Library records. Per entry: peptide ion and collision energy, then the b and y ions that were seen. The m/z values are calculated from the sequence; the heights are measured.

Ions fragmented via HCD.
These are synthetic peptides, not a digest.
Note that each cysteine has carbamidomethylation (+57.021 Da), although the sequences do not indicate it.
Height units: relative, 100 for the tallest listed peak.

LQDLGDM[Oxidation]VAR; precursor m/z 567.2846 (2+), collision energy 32
mass = 175.119 | intensity = 31 | id = y1; mass = 242.150 | intensity = 65 | id = b2; mass = 246.156 | intensity = 13 | id = y2
mass = 345.224 | intensity = 6 | id = y3; mass = 357.177 | intensity = 58 | id = b3; mass = 389.200 | intensity = 5 | id = y7++
mass = 492.260 | intensity = 19 | id = y4; mass = 510.743 | intensity = 4 | id = y9++; mass = 527.282 | intensity = 8 | id = b5
mass = 607.287 | intensity = 14 | id = y5; mass = 664.308 | intensity = 61 | id = y6; mass = 777.392 | intensity = 34 | id = y7
mass = 892.419 | intensity = 100 | id = y8; mass = 1020.478 | intensity = 6 | id = y9

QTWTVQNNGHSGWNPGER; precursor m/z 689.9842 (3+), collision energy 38
mass = 175.119 | intensity = 58 | id = y1; mass = 230.114 | intensity = 12 | id = b2; mass = 304.162 | intensity = 4 | id = y2
mass = 361.183 | intensity = 5 | id = y3; mass = 458.236 | intensity = 89 | id = y4; mass = 520.239 | intensity = 6 | id = y9++
mass = 572.279 | intensity = 38 | id = y5; mass = 605.771 | intensity = 5 | id = y11++; mass = 758.358 | intensity = 16 | id = y6
mass = 776.356 | intensity = 12 | id = y14++; mass = 815.379 | intensity = 62 | id = y7; mass = 826.880 | intensity = 5 | id = y15++
mass = 902.411 | intensity = 100 | id = y8; mass = 1039.470 | intensity = 27 | id = y9; mass = 1096.492 | intensity = 26 | id = y10
mass = 1210.535 | intensity = 6 | id = y11; mass = 1324.578 | intensity = 7 | id = y12

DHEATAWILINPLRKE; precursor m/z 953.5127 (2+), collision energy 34
mass = 148.060 | intensity = 11 | id = y1; mass = 253.093 | intensity = 100 | id = b2; mass = 276.155 | intensity = 3 | id = y2
mass = 382.136 | intensity = 56 | id = b3; mass = 432.257 | intensity = 4 | id = y3; mass = 453.173 | intensity = 14 | id = b4
mass = 554.221 | intensity = 9 | id = b5; mass = 625.258 | intensity = 14 | id = b6; mass = 642.393 | intensity = 11 | id = y5
mass = 756.436 | intensity = 9 | id = y6; mass = 811.337 | intensity = 7 | id = b7; mass = 869.520 | intensity = 6 | id = y7

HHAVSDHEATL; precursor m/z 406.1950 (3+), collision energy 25
mass = 132.102 | intensity = 61 | id = y1; mass = 223.119 | intensity = 5 | id = b4++; mass = 233.150 | intensity = 13 | id = y2
mass = 275.125 | intensity = 29 | id = b2; mass = 346.162 | intensity = 11 | id = b3; mass = 392.678 | intensity = 29 | id = b7++
mass = 445.231 | intensity = 4 | id = b4; mass = 457.199 | intensity = 66 | id = b8++; mass = 492.718 | intensity = 100 | id = b9++
mass = 543.242 | intensity = 54 | id = b10++; mass = 647.290 | intensity = 7 | id = b6; mass = 772.347 | intensity = 7 | id = y7
mass = 784.349 | intensity = 6 | id = b7

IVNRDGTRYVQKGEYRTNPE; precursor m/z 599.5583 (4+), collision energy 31
mass = 148.060 | intensity = 3 | id = y1; mass = 213.160 | intensity = 3 | id = b2; mass = 245.113 | intensity = 73 | id = y2
mass = 359.156 | intensity = 1 | id = y3; mass = 434.902 | intensity = 1 | id = b11+++; mass = 456.754 | intensity = 3 | id = b8++
mass = 460.204 | intensity = 1 | id = y4; mass = 477.600 | intensity = 1 | id = b12+++; mass = 483.220 | intensity = 1 | id = y8++
mass = 483.304 | intensity = 1 | id = b4; mass = 496.607 | intensity = 5 | id = b13+++; mass = 538.286 | intensity = 3 | id = b9++
mass = 539.622 | intensity = 8 | id = b14+++; mass = 547.267 | intensity = 4 | id = y9++; mass = 547.278 | intensity = 4 | id = y13+++
mass = 587.820 | intensity = 11 | id = b10++; mass = 593.976 | intensity = 4 | id = b15+++; mass = 598.331 | intensity = 23 | id = b5
mass = 599.967 | intensity = 18 | id = y15+++; mass = 616.305 | intensity = 3 | id = y5; mass = 646.010 | intensity = 4 | id = b16+++
mass = 651.849 | intensity = 25 | id = b11++; mass = 679.692 | intensity = 2 | id = b17+++; mass = 715.897 | intensity = 15 | id = b12++
mass = 717.707 | intensity = 100 | id = b18+++; mass = 728.358 | intensity = 2 | id = y18+++; mass = 742.362 | intensity = 1 | id = y12++
mass = 744.408 | intensity = 1 | id = b13++; mass = 750.058 | intensity = 1 | id = b19+++; mass = 756.400 | intensity = 5 | id = b7
mass = 761.381 | intensity = 5 | id = y19+++; mass = 779.368 | intensity = 8 | id = y6; mass = 808.929 | intensity = 2 | id = b14++
mass = 908.411 | intensity = 3 | id = y7; mass = 965.432 | intensity = 10 | id = y8; mass = 1093.527 | intensity = 1 | id = y9

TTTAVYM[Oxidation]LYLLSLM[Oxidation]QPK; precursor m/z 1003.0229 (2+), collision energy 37
mass = 147.113 | intensity = 18 | id = y1; mass = 203.103 | intensity = 42 | id = b2; mass = 244.166 | intensity = 100 | id = y2
mass = 304.150 | intensity = 25 | id = b3; mass = 372.224 | intensity = 19 | id = y3; mass = 375.187 | intensity = 48 | id = b4
mass = 473.276 | intensity = 20 | id = y8++; mass = 474.256 | intensity = 16 | id = b5; mass = 519.260 | intensity = 42 | id = y4
mass = 632.344 | intensity = 28 | id = y5; mass = 719.376 | intensity = 74 | id = y6; mass = 784.355 | intensity = 4 | id = b7
mass = 832.460 | intensity = 40 | id = y7; mass = 945.544 | intensity = 25 | id = y8; mass = 1108.607 | intensity = 27 | id = y9
mass = 1221.691 | intensity = 14 | id = y10; mass = 1368.727 | intensity = 5 | id = y11